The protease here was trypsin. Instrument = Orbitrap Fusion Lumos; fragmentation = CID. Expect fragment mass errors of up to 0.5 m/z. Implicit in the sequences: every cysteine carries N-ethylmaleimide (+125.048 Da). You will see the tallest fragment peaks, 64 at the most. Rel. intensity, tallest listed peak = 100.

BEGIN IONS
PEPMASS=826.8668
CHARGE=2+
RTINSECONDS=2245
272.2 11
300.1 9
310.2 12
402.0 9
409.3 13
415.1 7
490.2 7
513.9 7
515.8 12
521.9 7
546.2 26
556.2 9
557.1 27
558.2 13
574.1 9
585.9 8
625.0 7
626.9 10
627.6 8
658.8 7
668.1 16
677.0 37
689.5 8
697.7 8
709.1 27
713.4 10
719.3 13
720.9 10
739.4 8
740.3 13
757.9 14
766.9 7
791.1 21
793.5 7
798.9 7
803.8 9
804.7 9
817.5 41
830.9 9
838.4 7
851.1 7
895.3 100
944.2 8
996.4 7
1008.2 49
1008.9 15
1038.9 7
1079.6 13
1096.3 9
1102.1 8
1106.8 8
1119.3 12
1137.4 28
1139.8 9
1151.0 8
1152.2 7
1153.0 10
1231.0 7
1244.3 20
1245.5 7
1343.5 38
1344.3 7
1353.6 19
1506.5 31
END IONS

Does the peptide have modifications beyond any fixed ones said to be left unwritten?
Modifications to report: none.

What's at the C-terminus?
Residue: lysine (K).

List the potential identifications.
ACSEELGEYHVYK (prob. 99%)

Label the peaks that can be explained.
300.1 = b2 | 310.2 = y2 | 409.3 = y3 | 546.2 = y4 | 626.9 = b5-H2O | 677.0 = y11²⁺ | 709.1 = y5 | 740.3 = b6-H2O | 757.9 = b6 | 791.1 = y12²⁺ | 817.5 = precursor-H2O²⁺ | 838.4 = y6 | 895.3 = y7 | 944.2 = b8 | 1008.2 = y8 | 1137.4 = y9 | 1244.3 = b10 | 1245.5 = b10 M+1 | 1343.5 = b11 | 1353.6 = y11 | 1506.5 = b12

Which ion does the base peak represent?
The ion y7 accounts for m/z 895.3: the last 7 residues (GEYHVYK), charge 1+.